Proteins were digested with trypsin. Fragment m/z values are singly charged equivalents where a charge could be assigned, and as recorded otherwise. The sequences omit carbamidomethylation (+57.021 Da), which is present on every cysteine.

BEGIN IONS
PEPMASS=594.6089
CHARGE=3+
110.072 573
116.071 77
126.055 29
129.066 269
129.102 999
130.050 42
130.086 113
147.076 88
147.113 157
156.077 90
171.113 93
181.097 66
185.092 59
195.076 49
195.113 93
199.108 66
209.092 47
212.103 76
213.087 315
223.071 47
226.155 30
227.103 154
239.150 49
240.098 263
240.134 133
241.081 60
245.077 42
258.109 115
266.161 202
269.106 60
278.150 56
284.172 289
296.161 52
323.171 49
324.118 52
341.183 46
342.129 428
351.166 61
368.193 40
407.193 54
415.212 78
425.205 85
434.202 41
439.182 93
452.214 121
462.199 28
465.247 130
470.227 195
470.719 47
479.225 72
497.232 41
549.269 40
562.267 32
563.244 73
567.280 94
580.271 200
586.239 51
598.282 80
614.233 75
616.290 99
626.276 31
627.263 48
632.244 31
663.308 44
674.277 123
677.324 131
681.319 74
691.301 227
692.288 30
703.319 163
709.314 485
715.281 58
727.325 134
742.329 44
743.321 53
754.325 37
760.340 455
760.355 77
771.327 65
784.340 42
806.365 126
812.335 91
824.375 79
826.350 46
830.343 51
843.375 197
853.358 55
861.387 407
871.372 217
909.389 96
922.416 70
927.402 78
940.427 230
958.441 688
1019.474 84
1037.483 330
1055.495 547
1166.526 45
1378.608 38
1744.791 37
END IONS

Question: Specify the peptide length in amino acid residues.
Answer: Residue count: 16.

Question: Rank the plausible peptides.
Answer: EQKPDEPPTGSSNMHK
Reliability: 0.99

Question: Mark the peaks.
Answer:
129.102 y1-H2O
958.441 y9
110.072 imm H
1055.495 y10
709.314 b6-H2O
760.340 y7
342.129 PDE internal
861.387 y8
1037.483 y10-H2O
213.087 PD internal
284.172 y2
240.098 b2-H2O
940.427 y9-H2O
266.161 y2-H2O
580.271 b5-H2O
843.375 y8-H2O
470.227 KPDE internal
703.319 y6
147.113 y1
227.103 EP internal
727.325 b6
465.247 b4-H2O
806.365 b7-H2O
452.214 b8-H2O 2+
258.109 b2
130.086 y1-NH3
616.290 y5
195.113 PP internal
171.113 PT-CO internal
439.182 PDEP internal
425.205 EPPT internal
598.282 b5
824.375 b7
415.212 y3
199.108 PT internal
181.097 PT-H2O internal
241.081 b2-NH3
269.106 MH internal
185.092 b3-NH3 2+
278.150 PPT-H2O internal
743.321 y7-NH3
324.118 PDE-H2O internal
296.161 PPT internal
209.092 EP-H2O internal
470.719 y9-H2O 2+
341.183 KPD internal
1166.526 b11
742.329 y7-H2O
245.077 DE internal
368.193 b3-H2O
1378.608 y13-H2O
226.155 KP internal